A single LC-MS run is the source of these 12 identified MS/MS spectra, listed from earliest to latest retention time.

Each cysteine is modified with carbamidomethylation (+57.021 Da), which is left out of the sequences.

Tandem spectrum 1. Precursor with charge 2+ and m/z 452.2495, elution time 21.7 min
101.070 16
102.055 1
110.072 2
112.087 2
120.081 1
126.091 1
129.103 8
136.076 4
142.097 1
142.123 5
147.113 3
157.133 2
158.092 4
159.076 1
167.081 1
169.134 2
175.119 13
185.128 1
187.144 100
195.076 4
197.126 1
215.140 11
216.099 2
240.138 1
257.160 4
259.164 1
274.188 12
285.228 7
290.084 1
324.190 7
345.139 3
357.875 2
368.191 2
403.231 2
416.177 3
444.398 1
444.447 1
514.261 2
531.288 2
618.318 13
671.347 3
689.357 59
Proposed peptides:
1. TLASQEVR [almost certain]
Modifications: none | Matched intensity: 82% | Bonds covered: 6 of 7
Annotated peaks:
mz,ion
101.07,immonium Q
102.06,immonium E
112.09,immonium R-NH3
157.13,internal LA-CO
158.09,y1-NH3
159.08,internal AS
175.12,y1
185.13,internal LA
187.14,a2
197.13,b2-H2O
215.14,b2
216.10,internal SQ
257.16,y2-NH3
274.19,y2
345.14,internal SQE
403.23,y3
416.18,internal ASQE
514.26,y4-NH3
531.29,y4
618.32,y5
671.35,y6-H2O
689.36,y6

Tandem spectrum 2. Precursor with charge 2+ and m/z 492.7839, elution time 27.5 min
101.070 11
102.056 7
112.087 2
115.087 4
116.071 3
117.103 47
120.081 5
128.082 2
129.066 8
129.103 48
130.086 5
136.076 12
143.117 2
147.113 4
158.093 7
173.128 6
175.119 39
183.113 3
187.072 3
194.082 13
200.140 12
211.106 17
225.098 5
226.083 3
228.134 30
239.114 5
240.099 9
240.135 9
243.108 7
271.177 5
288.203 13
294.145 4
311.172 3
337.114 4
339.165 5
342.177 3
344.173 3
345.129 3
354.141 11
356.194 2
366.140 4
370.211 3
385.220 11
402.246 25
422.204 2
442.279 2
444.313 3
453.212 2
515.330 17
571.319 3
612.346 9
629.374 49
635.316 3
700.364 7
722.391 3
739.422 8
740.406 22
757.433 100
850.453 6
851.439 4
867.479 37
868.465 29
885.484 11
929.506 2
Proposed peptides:
1. VQQNINLR [almost certain]
Modifications: none | Matched intensity: 57% | Bonds covered: 7 of 7
Annotated peaks:
mz,ion
101.07,immonium Q
112.09,immonium R-NH3
158.09,y1-NH3
175.12,y1
200.14,a2
211.11,b2-NH3
228.13,b2
243.11,internal QN
271.18,y2-NH3
288.20,y2
339.17,b3-NH3
342.18,internal NIN
356.19,b3
385.22,y3-NH3
402.25,y3
453.21,b4-NH3
515.33,y4
612.35,y5-NH3
629.37,y5
740.41,y6-NH3
757.43,y6
868.47,y7-NH3
885.48,y7

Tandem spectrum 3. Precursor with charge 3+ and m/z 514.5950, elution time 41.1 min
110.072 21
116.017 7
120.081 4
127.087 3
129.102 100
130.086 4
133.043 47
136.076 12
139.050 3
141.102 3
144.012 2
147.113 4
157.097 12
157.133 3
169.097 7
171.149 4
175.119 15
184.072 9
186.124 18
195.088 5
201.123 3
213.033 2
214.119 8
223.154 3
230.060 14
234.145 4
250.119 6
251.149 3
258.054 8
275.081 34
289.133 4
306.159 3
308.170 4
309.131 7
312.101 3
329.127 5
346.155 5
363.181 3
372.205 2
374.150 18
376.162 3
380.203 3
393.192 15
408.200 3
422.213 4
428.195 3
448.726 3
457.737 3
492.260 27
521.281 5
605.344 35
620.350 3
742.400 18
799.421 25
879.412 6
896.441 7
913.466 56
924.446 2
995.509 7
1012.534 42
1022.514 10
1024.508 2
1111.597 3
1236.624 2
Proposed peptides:
1. GVCNVVNGHLVSMR [almost certain]
Modifications: only the fixed ones | Matched intensity: 78% | Bonds covered: 11 of 13
Annotated peaks:
mz,ion
110.07,immonium H
129.10,a2
133.04,immonium C(cam)
157.10,b2
175.12,y1
186.12,internal NV-CO
195.09,internal GH
214.12,internal NV
223.15,internal HL-CO
251.15,internal HL
275.08,internal CN
289.13,a3
306.16,y2
308.17,internal GHL
309.13,internal NGH
374.15,internal VCN
376.16,y3-NH3
393.19,y3
408.20,internal VNGH
422.21,internal NGHL
448.73,y8-NH3 2+
492.26,y4
605.34,y5
742.40,y6
799.42,y7
896.44,y8-NH3
913.47,y8
995.51,y9-NH3
1012.53,y9
1111.60,y10
1236.62,b12

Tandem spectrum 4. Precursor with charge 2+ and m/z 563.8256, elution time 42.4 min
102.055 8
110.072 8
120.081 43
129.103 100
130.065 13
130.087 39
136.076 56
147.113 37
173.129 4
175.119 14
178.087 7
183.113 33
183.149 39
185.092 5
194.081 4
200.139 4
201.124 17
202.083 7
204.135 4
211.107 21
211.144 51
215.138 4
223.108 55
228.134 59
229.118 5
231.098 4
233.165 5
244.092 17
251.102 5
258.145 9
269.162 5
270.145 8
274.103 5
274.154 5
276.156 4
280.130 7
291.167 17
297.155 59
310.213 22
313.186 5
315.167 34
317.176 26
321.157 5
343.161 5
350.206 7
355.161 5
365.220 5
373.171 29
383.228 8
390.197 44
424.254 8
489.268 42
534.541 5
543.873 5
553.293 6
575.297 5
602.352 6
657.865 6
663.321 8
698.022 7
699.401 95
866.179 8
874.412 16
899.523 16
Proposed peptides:
1. LNSLPIVNEK [almost certain]
Modifications: none | Matched intensity: 67% | Bonds covered: 8 of 9
Annotated peaks:
mz,ion
102.06,immonium E
129.10,y1-H2O
130.09,y1-NH3
147.11,y1
173.13,internal SL-CO
183.11,internal SL-H2O
183.15,internal LP-CO
200.14,a2
201.12,internal SL
202.08,internal NS
211.11,b2-NH3
211.14,internal LP
228.13,b2
244.09,internal NE
258.15,y2-H2O
276.16,y2
297.16,b3-H2O
310.21,internal PIV
315.17,b3
343.16,internal VNE
350.21,y6 2+
373.17,y3-NH3
390.20,y3
424.25,internal PIVN
489.27,y4
602.35,y5
699.40,y6
899.52,y8

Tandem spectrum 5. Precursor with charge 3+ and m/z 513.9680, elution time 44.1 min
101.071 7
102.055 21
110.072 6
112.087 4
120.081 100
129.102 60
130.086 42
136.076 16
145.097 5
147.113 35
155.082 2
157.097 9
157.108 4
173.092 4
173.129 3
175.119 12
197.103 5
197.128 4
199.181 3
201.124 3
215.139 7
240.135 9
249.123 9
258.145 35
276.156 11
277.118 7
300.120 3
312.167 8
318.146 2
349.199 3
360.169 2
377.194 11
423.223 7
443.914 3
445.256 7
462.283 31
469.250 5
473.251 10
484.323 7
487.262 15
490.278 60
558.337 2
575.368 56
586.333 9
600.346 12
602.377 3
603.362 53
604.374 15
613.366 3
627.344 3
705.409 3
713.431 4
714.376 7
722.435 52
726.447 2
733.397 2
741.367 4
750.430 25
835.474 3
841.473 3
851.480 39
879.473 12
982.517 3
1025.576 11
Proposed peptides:
1. SLKEGAQILIGTPGR [highly likely]
Modifications: none | Matched intensity: 15% | Bonds covered: 7 of 14
Annotated peaks:
mz,ion
101.07,immonium Q
102.06,immonium E
112.09,immonium R-NH3
157.11,y1-H2O
173.13,a2
175.12,y1
201.12,b2
258.15,b5 2+
312.17,y3-NH3
469.25,y5-H2O
487.26,y5
600.35,y6
713.43,y7
714.38,b7
Further peaks fit a co-eluting peptide: RGYLIFEK (2+), giving y1 147.11, y2 276.16, b3 377.19, y3 423.22, b4 490.28, b5 603.36, b6 750.43, b7 879.47

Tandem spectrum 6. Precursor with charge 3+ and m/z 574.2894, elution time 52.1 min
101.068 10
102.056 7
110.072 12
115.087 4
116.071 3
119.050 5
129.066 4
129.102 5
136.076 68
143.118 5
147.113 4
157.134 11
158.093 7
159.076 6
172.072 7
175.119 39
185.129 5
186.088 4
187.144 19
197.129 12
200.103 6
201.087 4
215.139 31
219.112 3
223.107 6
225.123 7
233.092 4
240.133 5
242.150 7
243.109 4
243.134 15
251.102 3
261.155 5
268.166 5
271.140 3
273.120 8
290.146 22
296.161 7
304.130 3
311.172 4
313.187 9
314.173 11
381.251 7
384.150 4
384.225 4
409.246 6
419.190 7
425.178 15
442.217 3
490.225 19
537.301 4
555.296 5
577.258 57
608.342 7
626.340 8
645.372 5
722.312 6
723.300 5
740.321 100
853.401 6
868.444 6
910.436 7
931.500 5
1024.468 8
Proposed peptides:
1. ELAIQAANGIYSAEDR [almost certain]
Modifications: none | Matched intensity: 77% | Bonds covered: 11 of 15
Annotated peaks:
mz,ion
102.06,a1
136.08,immonium Y
157.13,internal LA-CO
158.09,y1-NH3
159.08,internal SA
172.07,internal NG
175.12,y1
185.13,internal LA
186.09,internal AN
200.10,internal QA
201.09,internal AE
215.14,a2
223.11,internal YS-CO
225.12,b2-H2O
233.09,internal YS-H2O
242.15,internal IQ
243.11,internal ANG
243.13,b2
251.10,internal YS
271.14,internal QAA
273.12,y2-NH3
290.15,y2
296.16,b3-H2O
313.19,internal AIQ
314.17,b3
384.23,internal AIQA
409.25,b4-H2O
419.19,y3
490.23,y4
537.30,b5-H2O
577.26,y5
608.34,b6-H2O
722.31,y6-H2O
723.30,y6-NH3
740.32,y6
853.40,y7
868.44,b9
910.44,y8
1024.47,y9

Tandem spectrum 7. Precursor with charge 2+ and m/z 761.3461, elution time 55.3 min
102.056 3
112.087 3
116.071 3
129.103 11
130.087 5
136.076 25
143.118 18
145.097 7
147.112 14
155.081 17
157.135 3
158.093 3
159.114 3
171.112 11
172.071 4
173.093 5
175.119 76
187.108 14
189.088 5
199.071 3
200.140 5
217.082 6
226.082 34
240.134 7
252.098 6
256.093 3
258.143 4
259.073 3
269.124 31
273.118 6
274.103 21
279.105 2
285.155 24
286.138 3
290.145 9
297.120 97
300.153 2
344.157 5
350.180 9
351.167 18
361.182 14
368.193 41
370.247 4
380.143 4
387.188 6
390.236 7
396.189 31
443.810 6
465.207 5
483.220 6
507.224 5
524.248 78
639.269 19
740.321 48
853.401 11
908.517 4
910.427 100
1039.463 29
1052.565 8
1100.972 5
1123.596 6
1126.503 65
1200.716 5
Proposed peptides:
1. (-17.03)-QNAVSEGLTDYADR [almost certain]
Modifications: cyclisation to pyroglutamate on the N-terminus | Matched intensity: 79% | Bonds covered: 12 of 13
Annotated peaks:
mz,ion
102.06,immonium E
112.09,immonium R-NH3
136.08,immonium Y
158.09,y1-NH3
159.11,internal VS-CO
175.12,y1
187.11,internal VS
189.09,internal SE-CO
199.07,internal SE-H2O
217.08,internal SE
226.08,b2
240.13,internal AVS-H2O
256.09,internal SEG-H2O
258.14,internal AVS
269.12,a3
273.12,y2-NH3
274.10,internal SEG
290.15,y2
297.12,b3
300.15,internal EGL
344.16,y3-NH3
361.18,y3
368.19,a4
380.14,internal TDY
387.19,internal AVSE
396.19,b4
465.21,b5-H2O
483.22,b5
507.22,y4-NH3
524.25,y4
639.27,y5
740.32,y6
853.40,y7
910.43,y8
1039.46,y9
1126.50,y10
Further peaks fit a co-eluting peptide: IGNIAGSYILEGSVK (2+), giving y1 147.11, b2 171.11, b3 285.16, y4 390.24, y10 1052.57, y11 1123.60

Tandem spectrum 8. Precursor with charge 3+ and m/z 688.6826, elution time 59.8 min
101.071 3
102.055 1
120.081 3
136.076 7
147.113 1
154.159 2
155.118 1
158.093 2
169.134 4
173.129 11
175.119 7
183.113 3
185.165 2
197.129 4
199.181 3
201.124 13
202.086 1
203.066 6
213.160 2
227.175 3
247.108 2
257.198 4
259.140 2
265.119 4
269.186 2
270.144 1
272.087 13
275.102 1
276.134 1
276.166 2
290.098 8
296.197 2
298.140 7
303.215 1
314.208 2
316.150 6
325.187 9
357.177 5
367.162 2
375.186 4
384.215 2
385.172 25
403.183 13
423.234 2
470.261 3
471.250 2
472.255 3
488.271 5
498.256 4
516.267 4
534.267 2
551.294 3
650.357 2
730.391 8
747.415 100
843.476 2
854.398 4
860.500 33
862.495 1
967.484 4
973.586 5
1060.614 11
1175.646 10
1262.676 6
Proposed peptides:
1. EYTVLYNTILGESYDRK [highly likely]
Modifications: none | Matched intensity: 5% | Bonds covered: 4 of 16
Annotated peaks:
mz,ion
102.06,a1
136.08,immonium Y
147.11,y1
265.12,a2
275.10,b2-H2O
303.22,y2
854.40,y7
967.48,y8
Further peaks fit a co-eluting peptide: ISDSIIPVQFTR (2+), giving y1 175.12, b2 201.12, y2 276.17, b3 316.15, b4 403.18, y3 423.23, b5 516.27, y4 551.29, y6 747.42, y7 860.50, y8 973.59, y9 1060.61, y10 1175.65, y11 1262.68

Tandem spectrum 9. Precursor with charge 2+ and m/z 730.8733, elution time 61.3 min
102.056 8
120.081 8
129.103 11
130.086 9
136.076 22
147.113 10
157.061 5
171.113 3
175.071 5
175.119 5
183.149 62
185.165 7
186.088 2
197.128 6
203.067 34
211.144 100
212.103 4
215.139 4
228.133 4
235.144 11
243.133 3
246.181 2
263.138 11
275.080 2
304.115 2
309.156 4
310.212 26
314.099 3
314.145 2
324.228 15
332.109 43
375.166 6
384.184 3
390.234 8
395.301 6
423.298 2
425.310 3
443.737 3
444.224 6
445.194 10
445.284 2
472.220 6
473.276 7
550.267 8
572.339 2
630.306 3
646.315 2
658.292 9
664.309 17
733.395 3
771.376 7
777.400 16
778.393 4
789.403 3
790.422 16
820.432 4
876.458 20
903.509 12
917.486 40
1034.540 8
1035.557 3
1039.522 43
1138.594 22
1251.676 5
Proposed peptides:
1. SDELVPPNYWIK [almost certain]
Modifications: none | Matched intensity: 32% | Bonds covered: 6 of 11
Annotated peaks:
mz,ion
102.06,immonium E
129.10,y1-H2O
130.09,y1-NH3
136.08,immonium Y
147.11,y1
175.07,a2
203.07,b2
304.12,a3
309.16,internal PPN
310.21,internal LVP
314.10,b3-H2O
332.11,b3
375.17,internal PNY
445.19,b4
472.22,internal PPNY
820.43,y6
917.49,y7
Further peaks fit a co-eluting peptide: IPLVYVLNCSGVK (2+), giving b2 211.14, y2 246.18, b3 324.23, y4 390.23, b4 423.30, y5 550.27, y6 664.31, y8 876.46, y9 1039.52, y10 1138.59, y11 1251.68

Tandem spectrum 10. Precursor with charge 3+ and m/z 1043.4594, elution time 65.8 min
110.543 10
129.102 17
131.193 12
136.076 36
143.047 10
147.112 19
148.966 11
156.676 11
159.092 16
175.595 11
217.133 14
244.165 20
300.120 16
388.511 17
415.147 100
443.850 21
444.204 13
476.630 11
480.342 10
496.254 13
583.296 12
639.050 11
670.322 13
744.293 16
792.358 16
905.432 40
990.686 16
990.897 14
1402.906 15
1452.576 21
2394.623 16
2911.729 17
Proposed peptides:
1. KAEDFSNLPFPSDDITDNSSYDSSYWK [highly likely]
Modifications: none | Matched intensity: 56% | Bonds covered: 8 of 26
Annotated peaks:
mz,ion
129.10,y1-H2O
136.08,immonium Y
147.11,y1
159.09,immonium W
300.12,internal PSD
415.15,internal PSDD
444.20,b4
496.25,y3
583.30,y4
670.32,y5
792.36,b7
905.43,b8
1452.58,y12

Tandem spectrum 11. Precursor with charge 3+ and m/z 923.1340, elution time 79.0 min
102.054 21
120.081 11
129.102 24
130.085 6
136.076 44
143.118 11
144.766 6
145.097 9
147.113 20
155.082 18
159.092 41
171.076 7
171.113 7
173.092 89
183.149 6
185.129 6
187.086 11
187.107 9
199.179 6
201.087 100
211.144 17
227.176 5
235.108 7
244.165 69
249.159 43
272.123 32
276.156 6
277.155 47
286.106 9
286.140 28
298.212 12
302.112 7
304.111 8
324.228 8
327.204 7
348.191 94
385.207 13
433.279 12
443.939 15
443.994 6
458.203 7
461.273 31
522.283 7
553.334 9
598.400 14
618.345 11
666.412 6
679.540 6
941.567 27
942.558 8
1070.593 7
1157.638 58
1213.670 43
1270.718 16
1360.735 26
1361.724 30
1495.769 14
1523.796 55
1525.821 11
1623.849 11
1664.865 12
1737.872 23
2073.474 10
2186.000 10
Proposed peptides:
1. AEATSDWVGIDVYFSEEEIRLLPK [highly likely]
Modifications: none | Matched intensity: 54% | Bonds covered: 8 of 23
Annotated peaks:
mz,ion
102.05,immonium E
120.08,immonium F
129.10,y1-H2O
130.09,y1-NH3
136.08,immonium Y
143.12,internal GI-CO
147.11,y1
159.09,immonium W
171.11,internal GI
173.09,a2
183.15,internal LP-CO
199.18,internal LL-CO
201.09,b2
211.14,internal LP
227.18,internal LL
235.11,internal FS
244.17,y2
272.12,b3
286.14,internal GID
302.11,internal DW
304.11,internal TSD
324.23,internal LLP
385.21,internal VGID
458.20,internal DWVG
1213.67,y10
1360.74,y11
1523.80,y12
1737.87,y14
Further peaks fit a co-eluting peptide: LYALILSEPLISAAIEK (2+), giving y2 276.16, b2 277.16, b3 348.19, b4 461.27, y6 618.35, y9 941.57, y11 1157.64, y12 1270.72

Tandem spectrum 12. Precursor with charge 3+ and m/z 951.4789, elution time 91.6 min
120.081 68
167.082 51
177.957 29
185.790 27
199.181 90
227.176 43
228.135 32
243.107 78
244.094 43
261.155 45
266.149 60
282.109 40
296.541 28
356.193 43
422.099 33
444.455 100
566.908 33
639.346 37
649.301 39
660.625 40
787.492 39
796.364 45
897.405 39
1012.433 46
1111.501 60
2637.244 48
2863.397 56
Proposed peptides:
1. LLNPAFFLANEIDPSVVDTFMEQNK [highly likely]
Modifications: none | Matched intensity: 40% | Bonds covered: 7 of 24
Annotated peaks:
mz,ion
120.08,immonium F
199.18,a2
227.18,b2
261.16,y2
639.35,b6-NH3
649.30,y5
796.36,y6
897.41,y7
1012.43,y8
1111.50,y9

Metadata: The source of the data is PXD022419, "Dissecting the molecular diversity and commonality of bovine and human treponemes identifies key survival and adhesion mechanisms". Sample conditions: material: cell pellet. Proteolytic enzyme: trypsin. The mass spectrometer was Q Exactive.